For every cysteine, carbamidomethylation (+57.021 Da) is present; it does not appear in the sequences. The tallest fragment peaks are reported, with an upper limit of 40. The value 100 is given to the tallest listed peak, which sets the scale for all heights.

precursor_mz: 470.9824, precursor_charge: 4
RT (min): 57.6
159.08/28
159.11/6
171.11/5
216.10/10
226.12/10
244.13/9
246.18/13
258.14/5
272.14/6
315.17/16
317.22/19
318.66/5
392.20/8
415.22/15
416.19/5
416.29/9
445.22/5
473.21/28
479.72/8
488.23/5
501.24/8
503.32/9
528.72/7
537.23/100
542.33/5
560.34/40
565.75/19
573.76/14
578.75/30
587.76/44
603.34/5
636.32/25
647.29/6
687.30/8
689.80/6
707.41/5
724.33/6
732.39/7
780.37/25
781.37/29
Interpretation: RDSGGVDRDDTFGSVAVK - very strong, 99%
Elemental formula: C77H125N25O30
Share of listed intensity explained: 65%
Backbone bonds with an ion: 12 of 17
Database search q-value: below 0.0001
Protein match: Porin domain-containing protein (SPO2290, Q5LR41)
Protein positions: 247-264
Taxon: Ruegeria pomeroyi
Residues whose order the peaks leave open: R1-D2, S3-G4, V6-D7, R8-D9, V17-K18
Peaks accounted for: y(3)^2 = 159.11; internal-VA = 171.11; internal-GSV-H2O = 226.12; internal-GSV = 244.13; y(2) = 246.18; internal-SVA = 258.14; b(2) = 272.14; internal-GSVA = 315.17; y(3) = 317.22; b(4) = 416.19; y(4) = 416.29; a(5) = 445.22; b(5) = 473.21; b(9)^2 = 479.72; y(5) = 503.32; b(10)-NH3^2 = 528.72; b(10)^2 = 537.23; y(6)-H2O = 542.33; y(6) = 560.34; b(11)-H2O^2 = 578.75; b(11)^2 = 587.76; b(7) = 687.30; b(13)^2 = 689.80; y(7) = 707.41
Likely co-fragmented peptide: SAGSPFGGMK [z=2] - b(2) = 159.08; b(3) = 216.10; y(4) = 392.20; y(6) = 636.32; y(8) = 780.37

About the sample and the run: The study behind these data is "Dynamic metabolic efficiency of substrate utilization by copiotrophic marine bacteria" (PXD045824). The study covers Alteromonas macleodii and Ruegeria pomeroyi DSS-3. Conditions of this sample: strain: DSS-3; material: cells; medium: acetate. Proteolysis: trypsin. Measurements were performed with Orbitrap Fusion as the instrument.